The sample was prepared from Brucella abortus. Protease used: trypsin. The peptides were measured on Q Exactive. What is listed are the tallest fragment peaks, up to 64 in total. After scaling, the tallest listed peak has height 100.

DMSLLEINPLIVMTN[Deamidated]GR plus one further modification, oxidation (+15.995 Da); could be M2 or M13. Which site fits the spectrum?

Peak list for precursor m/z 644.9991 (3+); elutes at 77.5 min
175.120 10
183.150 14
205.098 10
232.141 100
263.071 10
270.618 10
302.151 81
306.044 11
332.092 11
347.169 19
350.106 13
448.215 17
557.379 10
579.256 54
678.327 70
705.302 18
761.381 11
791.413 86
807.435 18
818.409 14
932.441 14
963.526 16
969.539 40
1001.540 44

When tested against y5 at 579.256, y6 at 678.327 and y7 at 791.413, the placement at M2 holds and the placement at M13 does not. Answer: M2 (DM[Oxidation]SLLEINPLIVMTN[Deamidated]GR).

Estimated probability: 99%
Matched peaks: y1 = 175.120, y2 = 232.141, y3 = 347.169, y4 = 448.215, y5 = 579.256, y6 = 678.327, y7 = 791.413, y9 = 1001.540, b2 = 263.071, b3 = 350.106, b7 = 818.409, b8 = 932.441, b3-H2O = 332.092